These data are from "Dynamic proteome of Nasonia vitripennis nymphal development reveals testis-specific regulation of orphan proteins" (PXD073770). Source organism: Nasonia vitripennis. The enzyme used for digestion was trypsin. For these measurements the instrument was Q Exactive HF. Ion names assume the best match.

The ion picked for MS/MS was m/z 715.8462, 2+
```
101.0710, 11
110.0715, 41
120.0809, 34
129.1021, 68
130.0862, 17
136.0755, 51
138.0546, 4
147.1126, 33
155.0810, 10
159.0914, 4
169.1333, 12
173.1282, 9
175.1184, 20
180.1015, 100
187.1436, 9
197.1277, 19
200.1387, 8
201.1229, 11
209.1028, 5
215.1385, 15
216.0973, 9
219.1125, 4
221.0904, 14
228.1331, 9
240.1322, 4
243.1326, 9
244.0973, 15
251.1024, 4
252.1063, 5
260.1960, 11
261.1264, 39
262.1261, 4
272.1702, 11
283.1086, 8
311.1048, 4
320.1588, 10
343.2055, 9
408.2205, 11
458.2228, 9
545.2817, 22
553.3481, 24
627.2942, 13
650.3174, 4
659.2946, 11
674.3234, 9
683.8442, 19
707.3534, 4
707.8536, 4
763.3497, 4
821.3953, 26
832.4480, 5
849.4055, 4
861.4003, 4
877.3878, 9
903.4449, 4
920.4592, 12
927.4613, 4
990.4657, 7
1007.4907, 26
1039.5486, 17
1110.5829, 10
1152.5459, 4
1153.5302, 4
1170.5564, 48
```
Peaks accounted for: y1 +K 147.11 | y3 +NF 408.22 | y4 +H 545.28 | y5 +E 674.32 | y6 +F 821.40 | y7 +V 920.46 | y8 +S 1007.49 | y9 +Y 1170.56 | y10^2 +M[Oxidation] 659.29 | b2 +IM[Oxidation] 261.13 | y1-H2O 129.10 | y1-NH3 130.09 | y8-NH3 990.47 | y9-H2O 1152.55 | y9-NH3 1153.53 | b2-CH4SO 197.13 | p-CH4SO^2 683.84 | internal YS 251.10 | internal HN 252.11 | internal M[Oxidation]Y-CO 283.11 | internal M[Oxidation]Y 311.10 | immonium H 110.07 | immonium F 120.08 | immonium Y 136.08
Match: IM[Oxidation]YSVFEHNFK (very likely, 90%)
Share of listed intensity explained: 54%; Source protein: Glycine--tRNA ligase (100123216, A0A7M7GBT4); Position in protein: 588-598; Organism: Nasonia vitripennis; Precursor neutral mass: 1429.678 Da; Stretches of unproven order: N9-F10
Probably mixed in: YGVAGSDQVPLPAR, charge 2, m/z 715.38; its peaks: y1 175.12 | b2 221.09 | b3 320.16 | y3 343.21 | y5 553.35 | y10 1039.55 | y11 1110.58